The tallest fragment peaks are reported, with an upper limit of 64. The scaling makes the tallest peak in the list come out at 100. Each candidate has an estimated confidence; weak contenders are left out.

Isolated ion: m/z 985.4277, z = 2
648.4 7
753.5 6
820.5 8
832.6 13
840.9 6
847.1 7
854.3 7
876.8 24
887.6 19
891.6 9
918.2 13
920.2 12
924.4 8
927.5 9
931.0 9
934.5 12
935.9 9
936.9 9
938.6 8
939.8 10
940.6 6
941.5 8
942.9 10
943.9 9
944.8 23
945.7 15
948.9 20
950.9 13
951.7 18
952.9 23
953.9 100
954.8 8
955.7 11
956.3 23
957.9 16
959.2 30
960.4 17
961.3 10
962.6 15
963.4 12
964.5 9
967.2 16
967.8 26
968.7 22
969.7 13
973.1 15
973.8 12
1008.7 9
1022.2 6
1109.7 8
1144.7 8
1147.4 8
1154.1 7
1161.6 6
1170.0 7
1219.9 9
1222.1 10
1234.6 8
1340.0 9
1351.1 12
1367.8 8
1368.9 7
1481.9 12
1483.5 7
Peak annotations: 648.4 y(5); 891.6 y(7); 962.6 y(8); 1367.8 y(11); 840.9 y(14)^2+; 1368.9 y(11) iso1
Candidate: AM[+15.9949]AAQNEFEAQDDKEEK, probability 0.90
Theoretical neutral mass: 1968.8371 Da
Error: +1.9 ppm
Bonds covered: 5 of 16
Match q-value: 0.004
Residues the ladder does not order: A1-A3, A4-N6, E7-E9, Q11-D12, D13-K17

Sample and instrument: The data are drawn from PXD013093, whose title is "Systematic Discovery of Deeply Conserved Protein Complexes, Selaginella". organism=Selaginella moellendorffii. The peptides come from proteins digested with trypsin. Spectrometer: Orbitrap Fusion Lumos. Low-resolution MS/MS; allow 0.5 m/z on fragment masses.